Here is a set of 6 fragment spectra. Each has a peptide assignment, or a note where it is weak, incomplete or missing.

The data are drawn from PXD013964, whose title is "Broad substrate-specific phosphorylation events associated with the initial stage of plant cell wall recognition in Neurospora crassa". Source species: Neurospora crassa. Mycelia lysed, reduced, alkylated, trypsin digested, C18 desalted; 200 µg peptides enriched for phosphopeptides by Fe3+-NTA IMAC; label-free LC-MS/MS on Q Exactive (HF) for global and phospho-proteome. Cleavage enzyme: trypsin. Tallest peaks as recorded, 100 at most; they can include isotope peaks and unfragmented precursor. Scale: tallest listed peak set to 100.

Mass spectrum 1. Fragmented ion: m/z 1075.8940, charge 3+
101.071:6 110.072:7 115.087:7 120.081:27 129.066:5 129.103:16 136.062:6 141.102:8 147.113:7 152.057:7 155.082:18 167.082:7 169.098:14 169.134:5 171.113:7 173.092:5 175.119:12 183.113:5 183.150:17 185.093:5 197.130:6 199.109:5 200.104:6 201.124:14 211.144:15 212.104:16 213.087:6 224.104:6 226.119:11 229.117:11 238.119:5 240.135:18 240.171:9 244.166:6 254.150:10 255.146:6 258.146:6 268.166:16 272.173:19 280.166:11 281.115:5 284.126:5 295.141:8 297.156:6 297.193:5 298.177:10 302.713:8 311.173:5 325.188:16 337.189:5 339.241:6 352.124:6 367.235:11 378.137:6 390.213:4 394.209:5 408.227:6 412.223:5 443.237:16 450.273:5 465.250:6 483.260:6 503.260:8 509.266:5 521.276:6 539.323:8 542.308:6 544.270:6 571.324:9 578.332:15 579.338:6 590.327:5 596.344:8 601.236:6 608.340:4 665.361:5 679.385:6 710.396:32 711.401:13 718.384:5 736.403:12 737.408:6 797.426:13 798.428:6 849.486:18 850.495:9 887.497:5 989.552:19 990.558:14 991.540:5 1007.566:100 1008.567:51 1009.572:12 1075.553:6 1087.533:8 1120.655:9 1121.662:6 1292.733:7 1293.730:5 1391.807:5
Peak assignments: 171.11 is b2, 175.12 is y1, 254.15 is b3-H3PO4, 255.15 is y2-NH3, 268.17 is internal PGI, 272.17 is y2, 280.17 is internal PLS-H2O, 298.18 is internal PLS, 325.19 is internal PNI, 352.12 is b3, 367.24 is internal PGIV, 390.21 is y8-H2O^2, 412.22 is internal PNIS, 443.24 is y4, 465.25 is b5-H3PO4, 483.26 is internal PNISA, 539.32 is internal PGIVTA, 542.31 is y5, 578.33 is b6-H3PO4, 579.34 is b6-H3PO4 iso1, 596.34 is y12^2, 665.36 is b7-H3PO4, 710.40 is y7, 711.40 is y7 iso1, 736.40 is b8-H3PO4, 737.41 is b8-H3PO4 iso1, 797.43 is y8, 798.43 is y8 iso1, 849.49 is b9-H3PO4, 850.50 is b9-H3PO4 iso1, 989.55 is y10-H2O, 990.56 is y10-H2O iso1, 1007.57 is y10, 1008.57 is y10 iso1, 1009.57 is y10 iso2, 1120.66 is y11, 1121.66 is y11 iso1, 1292.73 is y13, 1293.73 is y13 iso1, 1391.81 is y14
Candidates, best first:
1) VAT[Phospho]PNISALPLS[Phospho]PGSPGIVTAIPLSPAVGNPR as its M+2 isotope	25%
2) VATPNIS[Phospho]ALPLS[Phospho]PGSPGIVTAIPLSPAVGNPR as its M+2 isotope	20%
3) VAT[Phospho]PNISALPLSPGS[Phospho]PGIVTAIPLSPAVGNPR as its M+2 isotope	20%
4) VATPNIS[Phospho]ALPLSPGS[Phospho]PGIVTAIPLSPAVGNPR as its M+2 isotope	20%
Source protein: Uncharacterized protein (NCU07192, Q1K5V2)
Taxon: Neurospora crassa

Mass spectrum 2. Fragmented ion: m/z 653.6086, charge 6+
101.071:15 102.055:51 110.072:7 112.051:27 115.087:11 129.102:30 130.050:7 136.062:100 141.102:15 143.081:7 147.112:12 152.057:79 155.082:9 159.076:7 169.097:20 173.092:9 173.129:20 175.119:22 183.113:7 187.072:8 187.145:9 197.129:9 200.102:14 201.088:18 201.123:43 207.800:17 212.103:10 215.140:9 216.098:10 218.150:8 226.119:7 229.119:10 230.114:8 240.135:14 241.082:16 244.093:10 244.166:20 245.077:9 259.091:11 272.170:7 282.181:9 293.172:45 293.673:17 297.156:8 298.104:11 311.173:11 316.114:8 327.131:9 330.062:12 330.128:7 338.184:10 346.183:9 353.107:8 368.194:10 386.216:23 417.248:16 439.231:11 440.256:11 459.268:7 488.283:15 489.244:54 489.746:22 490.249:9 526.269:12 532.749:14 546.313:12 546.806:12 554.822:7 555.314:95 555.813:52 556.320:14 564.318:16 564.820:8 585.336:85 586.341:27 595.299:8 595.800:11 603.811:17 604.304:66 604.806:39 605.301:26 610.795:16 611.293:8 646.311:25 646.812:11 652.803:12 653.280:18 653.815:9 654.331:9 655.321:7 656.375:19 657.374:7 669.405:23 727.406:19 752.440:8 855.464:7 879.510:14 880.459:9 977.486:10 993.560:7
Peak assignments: 102.06 is imm. E, 129.10 is y1-H2O, 147.11 is y1, 183.11 is b2-H3PO4, 201.12 is y2-NH3, 218.15 is y2, 282.18 is b3-H3PO4, 293.17 is y7^2, 293.67 is y7^2 iso1, 417.25 is y5, 488.28 is y6, 585.34 is y7, 586.34 is y7 iso1, 653.28 is prec^6, 656.38 is y8, 657.37 is y8 iso1, 727.41 is y9, 855.46 is y11
Candidates, best first:
1) LS[Phospho]VDET[Phospho]KPAPAAANGNDSDAESGDEEAEEGAAAPAAGAAK as its M+2 isotope	20%
2) LSVDET[Phospho]KPAPAAANGNDS[Phospho]DAESGDEEAEEGAAAPAAGAAK as its M+2 isotope	20%
3) LSVDETKPAPAAANGNDS[Phospho]DAES[Phospho]GDEEAEEGAAAPAAGAAK as its M+2 isotope	20%
4) LSVDET[Phospho]KPAPAAANGNDSDAES[Phospho]GDEEAEEGAAAPAAGAAK as its M+2 isotope	15%

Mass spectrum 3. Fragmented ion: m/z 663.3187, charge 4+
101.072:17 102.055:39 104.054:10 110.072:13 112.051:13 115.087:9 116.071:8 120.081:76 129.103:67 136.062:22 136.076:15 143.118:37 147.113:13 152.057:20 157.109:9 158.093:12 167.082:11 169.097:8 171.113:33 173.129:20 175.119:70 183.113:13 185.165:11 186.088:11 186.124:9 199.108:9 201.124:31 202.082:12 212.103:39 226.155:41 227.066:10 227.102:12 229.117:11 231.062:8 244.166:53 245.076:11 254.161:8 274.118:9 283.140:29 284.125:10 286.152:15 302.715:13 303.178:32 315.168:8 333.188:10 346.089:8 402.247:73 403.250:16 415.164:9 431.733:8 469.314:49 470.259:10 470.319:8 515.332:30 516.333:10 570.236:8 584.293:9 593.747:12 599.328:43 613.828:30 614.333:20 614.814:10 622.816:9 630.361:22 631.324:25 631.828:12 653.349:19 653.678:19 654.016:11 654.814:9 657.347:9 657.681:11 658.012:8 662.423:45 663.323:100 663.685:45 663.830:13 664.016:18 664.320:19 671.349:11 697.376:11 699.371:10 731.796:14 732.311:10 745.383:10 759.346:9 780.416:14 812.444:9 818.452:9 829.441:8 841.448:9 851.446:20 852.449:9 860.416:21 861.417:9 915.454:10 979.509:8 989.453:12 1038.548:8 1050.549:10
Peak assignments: 102.06 is imm. E, 104.05 is imm. M, 129.10 is y1-H2O, 143.12 is a2, 147.11 is y1, 157.11 is y4^3, 171.11 is b2, 226.16 is y2-H2O, 244.17 is y2, 469.31 is y4, 470.32 is y4 iso1, 699.37 is y6, 1038.55 is y9
Candidates, best first:
1) VANS[Phospho]IVSKEPADMSTPELDDPKPK as its M+2 isotope	45%
2) VANSIVS[Phospho]KEPADMSTPELDDPKPK as its M+2 isotope	20%
3) VANSIVSKEPADMST[Phospho]PELDDPKPK as its M+2 isotope	15%
4) VANSIVSKEPADMS[Phospho]TPELDDPKPK as its M+2 isotope	10%
Source protein: Histone acetyltransferase type B subunit 2 (hat-2, Q7S7N3)
Taxon: Neurospora crassa

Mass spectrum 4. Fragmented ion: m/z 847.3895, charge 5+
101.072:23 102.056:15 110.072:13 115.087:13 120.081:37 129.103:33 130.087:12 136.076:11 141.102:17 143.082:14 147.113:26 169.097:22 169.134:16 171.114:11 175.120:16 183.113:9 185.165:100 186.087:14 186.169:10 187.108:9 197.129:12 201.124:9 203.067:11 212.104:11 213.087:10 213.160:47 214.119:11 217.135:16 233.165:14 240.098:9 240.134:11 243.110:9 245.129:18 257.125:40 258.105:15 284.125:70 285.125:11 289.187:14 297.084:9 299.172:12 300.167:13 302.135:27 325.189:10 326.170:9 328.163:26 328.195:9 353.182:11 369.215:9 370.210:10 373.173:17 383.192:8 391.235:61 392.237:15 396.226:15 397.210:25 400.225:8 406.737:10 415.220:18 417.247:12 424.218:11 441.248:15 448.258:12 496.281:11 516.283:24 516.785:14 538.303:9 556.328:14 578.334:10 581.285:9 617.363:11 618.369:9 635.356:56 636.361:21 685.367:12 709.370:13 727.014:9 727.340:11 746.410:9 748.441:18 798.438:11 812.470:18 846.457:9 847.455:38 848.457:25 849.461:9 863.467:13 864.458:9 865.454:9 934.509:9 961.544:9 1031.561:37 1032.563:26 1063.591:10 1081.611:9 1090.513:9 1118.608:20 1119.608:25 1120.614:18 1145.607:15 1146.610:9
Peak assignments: 101.07 is imm. Q, 102.06 is imm. E, 110.07 is imm. H, 120.08 is imm. F, 129.10 is y1-H2O, 130.09 is y1-NH3, 147.11 is y1, 185.17 is a2, 186.17 is a2 iso1, 213.16 is b2, 284.13 is internal PAD, 299.17 is internal QLG, 302.14 is internal VDS, 325.19 is internal VAPG, 326.17 is internal DIP, 373.17 is internal DSVA, 391.24 is y3, 392.24 is y3 iso1, 397.21 is b4-H2O, 415.22 is b4, 496.28 is b5-H2O, 516.28 is y9^2, 516.79 is y9^2 iso1, 538.30 is y4, 635.36 is y5, 636.36 is y5 iso1, 748.44 is y6, 863.47 is y7, 934.51 is y8, 1031.56 is y9, 1032.56 is y9 iso1, 1145.61 is y10, 1146.61 is y10 iso1
Candidates, best first:
1) IVDSVAPGDS[Phospho]ASHAGIES[Phospho]PSHSQLGGIQEVNPADIPFPFK as its M+2 isotope	15%
2) IVDSVAPGDSAS[Phospho]HAGIES[Phospho]PSHSQLGGIQEVNPADIPFPFK as its M+2 isotope	15%
3) IVDSVAPGDSASHAGIES[Phospho]PS[Phospho]HSQLGGIQEVNPADIPFPFK as its M+2 isotope	10%
4) IVDSVAPGDSASHAGIES[Phospho]PSHS[Phospho]QLGGIQEVNPADIPFPFK as its M+2 isotope	10%

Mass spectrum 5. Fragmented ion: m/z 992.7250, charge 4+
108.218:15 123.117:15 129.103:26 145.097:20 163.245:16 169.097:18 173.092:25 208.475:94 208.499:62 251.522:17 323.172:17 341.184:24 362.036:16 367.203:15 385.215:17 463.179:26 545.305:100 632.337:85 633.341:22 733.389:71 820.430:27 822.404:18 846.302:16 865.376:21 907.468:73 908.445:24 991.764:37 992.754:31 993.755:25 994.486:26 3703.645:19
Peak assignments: 145.10 is a2, 169.10 is internal AP, 173.09 is b2, 323.17 is b4-H2O, 341.18 is b4, 367.20 is y7^2, 545.31 is y5, 632.34 is y6, 633.34 is y6 iso1, 733.39 is y7, 820.43 is y8, 907.47 is y9, 994.49 is y10
Candidates, best first:
1) TAPAPSSIITSAPYSDLTETLTKS[Phospho]PTSSSSSSTSPATTR as its M+2 isotope	15%
2) TAPAPSS[Phospho]IITSAPYSDLTETLTKSPTSSSSSSTSPATTR as its M+2 isotope	5%
3) TAPAPSSIITS[Phospho]APYSDLTETLTKSPTSSSSSSTSPATTR as its M+2 isotope	5%

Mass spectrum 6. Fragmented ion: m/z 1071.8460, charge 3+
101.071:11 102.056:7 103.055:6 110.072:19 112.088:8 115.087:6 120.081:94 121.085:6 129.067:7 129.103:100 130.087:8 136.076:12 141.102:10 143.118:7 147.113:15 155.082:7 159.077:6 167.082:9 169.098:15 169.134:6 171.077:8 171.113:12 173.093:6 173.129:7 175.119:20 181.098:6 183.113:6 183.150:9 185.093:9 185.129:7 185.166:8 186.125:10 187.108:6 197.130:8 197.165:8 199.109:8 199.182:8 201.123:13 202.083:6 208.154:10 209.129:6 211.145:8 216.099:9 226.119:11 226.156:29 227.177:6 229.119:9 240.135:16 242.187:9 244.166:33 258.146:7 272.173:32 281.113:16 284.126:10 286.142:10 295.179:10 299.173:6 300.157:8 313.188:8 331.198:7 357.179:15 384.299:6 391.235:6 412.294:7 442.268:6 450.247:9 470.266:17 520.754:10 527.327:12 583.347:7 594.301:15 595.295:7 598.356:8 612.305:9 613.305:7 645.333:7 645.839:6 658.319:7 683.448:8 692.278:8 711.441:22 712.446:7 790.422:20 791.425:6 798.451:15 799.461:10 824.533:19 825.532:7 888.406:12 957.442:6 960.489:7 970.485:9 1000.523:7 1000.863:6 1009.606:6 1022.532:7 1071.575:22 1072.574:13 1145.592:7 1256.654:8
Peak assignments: 101.07 is imm. Q, 110.07 is imm. H, 129.10 is y1-H2O, 130.09 is y1-NH3, 141.10 is b3-H2O^2, 147.11 is y1, 226.16 is y2-H2O, 240.14 is internal AVS-H2O, 242.19 is b2, 244.17 is y2, 258.15 is internal AVS, 286.14 is internal GLD, 299.17 is internal LGQ, 300.16 is internal LDA, 313.19 is y3-H3PO4, 357.18 is internal GLDA, 384.30 is a4, 412.29 is b4, 450.25 is y4-H3PO4, 594.30 is y6-H3PO4, 598.36 is b6, 683.45 is a7, 692.28 is y6, 711.44 is b7, 712.45 is b7 iso1, 790.42 is y8-H3PO4, 791.43 is y8-H3PO4 iso1, 824.53 is b8, 825.53 is b8 iso1, 888.41 is y8, 1009.61 is b10
Candidates, best first:
1) KLGLDAILGQSSTAVSNTDGKTS[Phospho]PVGSHS[Phospho]PK as its M+1 isotope	35%
2) KLGLDAILGQSSTAVSNTDGKTS[Phospho]PVGS[Phospho]HSPK as its M+1 isotope	15%
3) KLGLDAILGQSSTAVSNTDGKT[Phospho]SPVGSHS[Phospho]PK as its M+1 isotope	10%
4) KLGLDAILGQSSTAVSNT[Phospho]DGKTSPVGSHS[Phospho]PK as its M+1 isotope	5%